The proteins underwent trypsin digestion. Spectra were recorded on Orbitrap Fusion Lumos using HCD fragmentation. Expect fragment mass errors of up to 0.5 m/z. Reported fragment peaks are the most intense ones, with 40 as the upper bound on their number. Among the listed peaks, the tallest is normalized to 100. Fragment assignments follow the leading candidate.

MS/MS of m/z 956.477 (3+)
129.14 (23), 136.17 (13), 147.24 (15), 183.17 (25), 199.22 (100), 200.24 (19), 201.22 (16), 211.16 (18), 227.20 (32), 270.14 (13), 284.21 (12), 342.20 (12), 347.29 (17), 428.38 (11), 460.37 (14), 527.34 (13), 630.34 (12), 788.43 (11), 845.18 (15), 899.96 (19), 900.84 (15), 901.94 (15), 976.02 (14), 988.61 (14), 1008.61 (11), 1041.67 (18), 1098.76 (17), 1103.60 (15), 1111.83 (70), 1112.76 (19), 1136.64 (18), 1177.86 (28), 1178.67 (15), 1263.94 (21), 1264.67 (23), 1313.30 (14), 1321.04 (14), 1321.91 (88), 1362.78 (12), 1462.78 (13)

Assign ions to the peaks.
y1-H2O = 129.14; y1 = 147.24; a2 = 199.22; b2 = 227.20; b3 = 342.20; y3 = 347.29; y4 = 460.37; y6 = 630.34; y14++ = 788.43; y16++ = 901.94; y17++ = 976.02; y9 = 988.61; y19++ = 1098.76; y10 = 1103.60; y21++ = 1177.86; y23++ = 1263.94; y24++ = 1321.04

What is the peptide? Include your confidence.
IIDGDGTDMFDIITEKDTQEGIITVK (prob. 0.99)

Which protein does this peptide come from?
Cadherin-10 (Cdh10, P70408), residues 308 to 333.

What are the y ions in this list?
y1, y3, y4, y6, y9, y10, y14, y16, y17, y19, y21, y23 and y24.